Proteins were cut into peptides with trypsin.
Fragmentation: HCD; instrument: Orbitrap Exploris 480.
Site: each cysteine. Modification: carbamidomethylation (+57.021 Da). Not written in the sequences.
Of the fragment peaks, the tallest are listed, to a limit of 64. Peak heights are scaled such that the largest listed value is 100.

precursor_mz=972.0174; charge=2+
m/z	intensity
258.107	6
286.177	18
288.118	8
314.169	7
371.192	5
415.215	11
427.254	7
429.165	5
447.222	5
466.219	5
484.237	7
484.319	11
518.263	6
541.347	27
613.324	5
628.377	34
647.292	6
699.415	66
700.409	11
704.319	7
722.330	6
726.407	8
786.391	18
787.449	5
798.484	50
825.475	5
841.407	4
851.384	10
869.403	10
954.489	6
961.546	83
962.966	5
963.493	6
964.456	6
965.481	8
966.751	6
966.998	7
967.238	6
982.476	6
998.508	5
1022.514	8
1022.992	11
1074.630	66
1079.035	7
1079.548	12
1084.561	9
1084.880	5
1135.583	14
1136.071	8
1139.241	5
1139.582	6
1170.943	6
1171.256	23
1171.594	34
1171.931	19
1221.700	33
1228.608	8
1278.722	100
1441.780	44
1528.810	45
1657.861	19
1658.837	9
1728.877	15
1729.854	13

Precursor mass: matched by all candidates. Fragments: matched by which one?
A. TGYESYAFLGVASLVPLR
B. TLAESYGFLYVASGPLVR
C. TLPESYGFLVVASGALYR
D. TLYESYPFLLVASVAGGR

B fits best.

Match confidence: 99%
Peak labels:
* 1278.722 = y12
* 961.546 = y9
* 699.415 = y7
* 1074.630 = y10
* 798.484 = y8
* 1528.810 = y14
* 1441.780 = y13
* 628.377 = y6
* 1221.700 = y11
* 541.347 = y5
* 1657.861 = y15
* 286.177 = b3
* 1728.877 = y16
* 415.215 = b4
* 484.319 = y4
* 869.403 = b8
* 851.384 = b8-H2O
* 288.118 = AES internal
* 484.237 = b5-H2O
* 314.169 = LAE internal
* 704.319 = b7-H2O
* 954.489 = a9
* 982.476 = b9
* 963.493 = p-NH3^2+
* 647.292 = b6-H2O
* 722.330 = b7
* 841.407 = a8